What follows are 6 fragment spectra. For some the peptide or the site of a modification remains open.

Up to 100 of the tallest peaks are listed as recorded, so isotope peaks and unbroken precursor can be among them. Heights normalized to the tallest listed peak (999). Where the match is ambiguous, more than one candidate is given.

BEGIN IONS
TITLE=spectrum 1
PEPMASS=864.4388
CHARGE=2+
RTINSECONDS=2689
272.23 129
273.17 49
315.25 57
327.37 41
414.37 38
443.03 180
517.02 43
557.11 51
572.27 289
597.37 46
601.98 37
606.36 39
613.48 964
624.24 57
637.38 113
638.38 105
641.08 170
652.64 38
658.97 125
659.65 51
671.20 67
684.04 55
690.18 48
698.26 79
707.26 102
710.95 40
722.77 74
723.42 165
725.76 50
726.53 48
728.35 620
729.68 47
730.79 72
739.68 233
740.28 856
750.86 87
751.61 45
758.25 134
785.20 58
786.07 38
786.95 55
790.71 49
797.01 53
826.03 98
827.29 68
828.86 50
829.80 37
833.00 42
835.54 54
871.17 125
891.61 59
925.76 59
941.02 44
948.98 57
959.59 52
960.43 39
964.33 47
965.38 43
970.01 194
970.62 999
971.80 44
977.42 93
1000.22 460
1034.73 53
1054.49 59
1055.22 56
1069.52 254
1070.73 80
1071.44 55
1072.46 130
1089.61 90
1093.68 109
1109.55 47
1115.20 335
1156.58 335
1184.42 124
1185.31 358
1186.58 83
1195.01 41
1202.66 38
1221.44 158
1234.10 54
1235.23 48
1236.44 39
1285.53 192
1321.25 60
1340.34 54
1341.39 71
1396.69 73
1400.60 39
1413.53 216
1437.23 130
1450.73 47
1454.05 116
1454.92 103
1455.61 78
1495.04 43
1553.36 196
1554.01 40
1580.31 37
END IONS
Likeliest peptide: (+57.02)-WAQESVIEDPELVR
ID confidence: 75%
Precursor neutral mass: 1726.863 Da
Annotation: y5 613.48 | y6 +D 728.35 | y8 +IE 970.62 | y9 +V 1069.52 | y10 +S 1156.58 | y11 +E 1285.53 | y12 +Q 1413.53 | y12(2+) 707.26 | b3 +(+57.02)-WAQ 443.03 | b4 +E 572.27 | b5 +S 658.97 | b6 +V 758.25 | b7 +I 871.17 | b8 +E 1000.22 | b9 +D 1115.20 | b11 +PE 1341.39 | b5-H2O 641.08 | b6-H2O 740.28 | a10 1184.42 | y8 iso1 971.80

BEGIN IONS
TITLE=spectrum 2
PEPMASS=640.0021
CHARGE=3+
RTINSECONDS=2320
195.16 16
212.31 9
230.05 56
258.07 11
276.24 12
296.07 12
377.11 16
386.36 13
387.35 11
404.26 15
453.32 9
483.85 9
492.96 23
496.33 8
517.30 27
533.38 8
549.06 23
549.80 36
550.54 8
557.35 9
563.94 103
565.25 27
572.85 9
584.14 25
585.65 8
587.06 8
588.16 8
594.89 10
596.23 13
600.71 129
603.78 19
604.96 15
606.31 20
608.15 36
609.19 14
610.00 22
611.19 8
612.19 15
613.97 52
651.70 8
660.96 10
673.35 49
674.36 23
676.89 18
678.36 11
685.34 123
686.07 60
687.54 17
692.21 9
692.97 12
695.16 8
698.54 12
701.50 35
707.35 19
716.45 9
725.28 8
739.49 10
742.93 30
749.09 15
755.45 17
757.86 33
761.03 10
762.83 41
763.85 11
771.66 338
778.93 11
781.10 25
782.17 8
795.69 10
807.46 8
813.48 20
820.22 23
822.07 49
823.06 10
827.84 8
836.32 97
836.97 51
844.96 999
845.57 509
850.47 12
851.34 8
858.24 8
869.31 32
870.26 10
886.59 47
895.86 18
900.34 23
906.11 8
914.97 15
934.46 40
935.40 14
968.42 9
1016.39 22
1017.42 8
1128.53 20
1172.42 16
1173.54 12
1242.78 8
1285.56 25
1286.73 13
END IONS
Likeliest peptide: TQFGDKIH(+57.02)NFGVIQEK
ID confidence: 90%
Formula: C86H132N24O26; Precursor mass error: +5.2 ppm; Cleavages seen: 11 of 15; Precursor neutral mass: 1916.984 Da
Annotation: y4 517.30 | y6 +GV 673.35 | y8 +NF 934.46 | y11(2+) +KIH(+57.02) 685.34 | y12(2+) +D 742.93 | y13(2+) +G 771.66 | y14(2+) +F 844.96 | y14(3+) 563.94 | b2 +TQ 230.05 | b5 +FGD 549.06 | b8(2+) +KIH(+57.02) 492.96 | b9(2+) +N 549.80 | b12(2+) +FGV 701.50 | b13(2+) +I 757.86 | b14(2+) +Q 822.07 | b15(2+) +E 886.59 | b11-NH3 1285.56 | y15-H2O(3+) or y15-NH3(3+) 600.71 | y14-H2O(2+) or y14-NH3(2+) 836.32 | y6 iso1 674.36 | y8 iso1 935.40 | b11-NH3 iso1 1286.73

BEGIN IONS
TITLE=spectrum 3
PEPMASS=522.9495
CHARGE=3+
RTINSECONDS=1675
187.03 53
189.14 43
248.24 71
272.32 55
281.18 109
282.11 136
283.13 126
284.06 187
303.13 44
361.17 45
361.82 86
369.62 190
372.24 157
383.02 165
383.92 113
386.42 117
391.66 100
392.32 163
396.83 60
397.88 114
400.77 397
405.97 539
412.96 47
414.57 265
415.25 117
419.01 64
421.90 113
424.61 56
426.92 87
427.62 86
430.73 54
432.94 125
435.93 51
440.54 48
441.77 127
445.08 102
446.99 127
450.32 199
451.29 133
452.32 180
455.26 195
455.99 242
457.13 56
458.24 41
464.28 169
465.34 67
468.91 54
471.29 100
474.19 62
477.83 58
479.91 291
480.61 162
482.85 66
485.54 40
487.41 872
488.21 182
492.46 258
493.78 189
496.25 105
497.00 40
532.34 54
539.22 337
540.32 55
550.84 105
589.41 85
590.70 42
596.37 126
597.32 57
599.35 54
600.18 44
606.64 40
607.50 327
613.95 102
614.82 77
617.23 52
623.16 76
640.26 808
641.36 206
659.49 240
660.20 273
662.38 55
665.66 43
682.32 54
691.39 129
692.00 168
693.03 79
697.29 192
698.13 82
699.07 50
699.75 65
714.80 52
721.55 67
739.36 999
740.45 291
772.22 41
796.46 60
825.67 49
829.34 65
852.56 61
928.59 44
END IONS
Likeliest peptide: (+57.02)-KGEKNTIVTSYNR
ID confidence: 70%
Competing matches: K(+57.02)GEKNTIVTSYNR, probability 10%
Localization is not certain.
Precursor neutral mass: 1565.827 Da
Annotation (first sequence): y3 +YNR 452.32 | y4 +S 539.22 | y5 +T 640.26 | y6 +V 739.36 | y7 +I 852.56 | y7(2+) 426.92 | y12(2+) 691.39 | b3 +(+57.02)-KGE 372.24 | b8(2+) 464.28 | b5-H2O 596.37 | b7-H2O(2+) 405.97 | b12(2+) or b6-H2O 697.29 | y4 iso1 540.32 | y5 iso1 641.36 | y6 iso1 740.45

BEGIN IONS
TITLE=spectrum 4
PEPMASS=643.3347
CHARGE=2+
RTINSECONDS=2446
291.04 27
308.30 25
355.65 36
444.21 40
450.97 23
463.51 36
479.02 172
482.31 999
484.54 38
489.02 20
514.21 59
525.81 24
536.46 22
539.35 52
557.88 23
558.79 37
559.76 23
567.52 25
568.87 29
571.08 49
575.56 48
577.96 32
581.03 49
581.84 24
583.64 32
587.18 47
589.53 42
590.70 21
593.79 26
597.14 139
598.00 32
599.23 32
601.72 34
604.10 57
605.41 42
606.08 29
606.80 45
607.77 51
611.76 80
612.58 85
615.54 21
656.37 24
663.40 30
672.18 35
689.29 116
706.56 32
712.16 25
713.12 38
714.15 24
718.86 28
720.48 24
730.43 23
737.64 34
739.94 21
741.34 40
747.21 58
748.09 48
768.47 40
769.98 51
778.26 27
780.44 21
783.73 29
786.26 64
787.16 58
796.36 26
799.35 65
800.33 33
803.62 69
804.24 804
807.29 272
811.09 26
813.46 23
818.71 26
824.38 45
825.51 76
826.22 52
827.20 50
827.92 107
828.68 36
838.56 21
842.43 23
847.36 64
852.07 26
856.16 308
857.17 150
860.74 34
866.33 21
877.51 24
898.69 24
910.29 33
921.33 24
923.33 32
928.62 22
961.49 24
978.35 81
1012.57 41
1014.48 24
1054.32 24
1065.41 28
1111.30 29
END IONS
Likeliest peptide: (+57.02)-YSGNPLDPPLR
ID confidence: 90%
Formula: C57H88N16O18; Precursor mass error: +6.7 ppm; Cleavages seen: 7 of 10; Precursor neutral mass: 1284.655 Da
Annotation: y4 482.31 | y5 +D 597.14 | y7 +PL 807.29 | y8 +N 921.33 | y9 +G 978.35 | y10 +S 1065.41 | b4 479.02 | b6 +PL 689.29 | b7 +D 804.24 | b10 +PPL 1111.30 | b6-NH3 672.18 | b7-H2O 786.26 | y5 iso1 598.00

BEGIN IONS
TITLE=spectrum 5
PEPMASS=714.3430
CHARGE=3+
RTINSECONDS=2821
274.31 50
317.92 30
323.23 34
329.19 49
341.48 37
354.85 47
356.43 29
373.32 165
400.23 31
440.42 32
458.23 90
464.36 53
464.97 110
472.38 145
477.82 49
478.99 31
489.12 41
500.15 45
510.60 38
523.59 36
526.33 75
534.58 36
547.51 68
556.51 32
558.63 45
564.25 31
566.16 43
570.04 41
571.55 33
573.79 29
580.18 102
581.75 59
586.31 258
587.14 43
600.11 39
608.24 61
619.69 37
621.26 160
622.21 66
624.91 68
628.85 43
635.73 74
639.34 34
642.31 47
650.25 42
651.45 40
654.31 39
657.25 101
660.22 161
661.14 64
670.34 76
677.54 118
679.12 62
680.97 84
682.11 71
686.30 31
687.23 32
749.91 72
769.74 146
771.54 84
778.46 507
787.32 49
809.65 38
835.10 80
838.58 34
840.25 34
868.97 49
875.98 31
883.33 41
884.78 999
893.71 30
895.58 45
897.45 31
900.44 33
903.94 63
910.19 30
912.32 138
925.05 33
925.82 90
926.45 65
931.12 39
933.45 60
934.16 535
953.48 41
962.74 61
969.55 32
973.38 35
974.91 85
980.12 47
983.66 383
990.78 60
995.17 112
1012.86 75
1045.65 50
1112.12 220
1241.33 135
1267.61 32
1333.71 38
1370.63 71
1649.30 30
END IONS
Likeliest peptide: FAVFC(+57.02)N(+0.98)GESVEENANVVVR
ID confidence: 95%
Formula: C92H141N25O32S; Precursor mass error: +8.2 ppm; Cleavages seen: 10 of 18; Precursor neutral mass: 2140.007 Da
Annotation: y3 +VVR 373.32 | y4 +V 472.38 | y5 +N 586.31 | y6 +A 657.25 | y7 +N 771.54 | y8 +E 900.44 | y16(2+) 912.32 | b4 464.97 | b11 1241.33 | b11(2+) 621.26 | b12 +E 1370.63 | b14(2+) +NA 778.46 | b16(2+) +NV 884.78 | b17(2+) +V 934.16 | b18(2+) +V 983.66 | y6-H2O 639.34 | b9-H2O 995.17 | b18-H2O(2+) 974.91 | b14-H2O(2+) or b14-NH3(2+) 769.74 | b17-H2O(2+) or b17-NH3(2+) 925.82 | y5 iso1 587.14

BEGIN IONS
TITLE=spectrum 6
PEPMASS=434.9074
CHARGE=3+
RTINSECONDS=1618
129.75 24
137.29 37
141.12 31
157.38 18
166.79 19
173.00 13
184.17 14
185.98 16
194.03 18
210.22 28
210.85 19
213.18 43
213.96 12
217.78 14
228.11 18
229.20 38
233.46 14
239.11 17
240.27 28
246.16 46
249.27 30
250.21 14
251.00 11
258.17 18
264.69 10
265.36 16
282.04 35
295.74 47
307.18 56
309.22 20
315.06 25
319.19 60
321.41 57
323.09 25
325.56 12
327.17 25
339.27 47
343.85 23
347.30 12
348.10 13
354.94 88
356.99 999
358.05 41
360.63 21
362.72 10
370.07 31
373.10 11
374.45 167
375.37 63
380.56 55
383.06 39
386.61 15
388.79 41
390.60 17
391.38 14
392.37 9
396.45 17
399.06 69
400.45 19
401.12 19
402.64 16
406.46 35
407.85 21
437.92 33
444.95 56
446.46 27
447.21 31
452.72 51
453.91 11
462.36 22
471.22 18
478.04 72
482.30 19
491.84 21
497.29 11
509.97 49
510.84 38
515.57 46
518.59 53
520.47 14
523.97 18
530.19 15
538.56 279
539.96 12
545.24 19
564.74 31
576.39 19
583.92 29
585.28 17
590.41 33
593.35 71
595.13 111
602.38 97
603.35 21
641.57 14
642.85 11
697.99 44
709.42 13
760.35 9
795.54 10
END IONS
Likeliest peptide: VKD(+57.02)ALEKSEAR
ID confidence: 55%
Competing matches: VKDALE(+57.02)KSEAR, probability 10%
Localization is not certain.
Precursor neutral mass: 1301.700 Da
Annotation (first sequence): y2 +AR 246.16 | y4 +SE 462.36 | y5 +K 590.41 | y9(2+) 538.56 | y10(2+) +K 602.38 | b6(2+) 356.99

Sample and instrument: organism=Mus musculus. Ventricular lysates immunoprecipitated (anti-RyR2, IgG or beads only) on Protein G agarose, SDS-PAGE, lanes cut into 10 slices, in-gel digestion; nanoLC-MS/MS on LTQ Orbitrap Discovery; MaxQuant LFQ and Proteome Discoverer PSM counts. Experimental condition: material: heart ventricle lysate. Digestion: trypsin. Note that the data were acquired on LTQ Orbitrap Discovery with CID fragmentation. Fragments were measured at unit resolution, so match them within 0.5 m/z.